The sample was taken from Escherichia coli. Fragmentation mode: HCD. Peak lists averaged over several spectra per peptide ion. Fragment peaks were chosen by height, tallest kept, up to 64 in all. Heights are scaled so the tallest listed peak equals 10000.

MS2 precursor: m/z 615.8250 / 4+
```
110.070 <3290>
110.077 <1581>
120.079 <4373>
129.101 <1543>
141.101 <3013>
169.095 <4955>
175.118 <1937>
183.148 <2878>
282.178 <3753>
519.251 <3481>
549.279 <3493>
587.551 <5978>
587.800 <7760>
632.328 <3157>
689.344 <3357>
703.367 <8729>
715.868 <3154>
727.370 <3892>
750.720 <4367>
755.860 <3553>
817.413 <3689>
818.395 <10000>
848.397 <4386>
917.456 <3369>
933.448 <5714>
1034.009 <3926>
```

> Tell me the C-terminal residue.
R, that is, arginine.

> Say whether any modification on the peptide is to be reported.
Yes, the peptide bears deamidation on N16.

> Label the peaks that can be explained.
y1 175.118
y4 519.251
y5 632.328
y6 703.367
y7 818.395
y8 917.456
y14^2+ 848.397
y16^2+ 933.448
y18^3+ 689.344
y20^3+ 750.720
y21^4+ 587.551
b3 282.178
a2 183.148
internal PA-CO 141.101
internal PA 169.095
immonium H 110.070
immonium F 120.079
y21^4+ isotope 587.800

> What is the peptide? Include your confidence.
LPALSLGLWHNFGHVN[Deamidated]ALESQR
Estimated confidence: 95%
Close rivals: LPALSLGLWHN[Deamidated]FGHVNALESQR 5%
The site of the modification is ambiguous.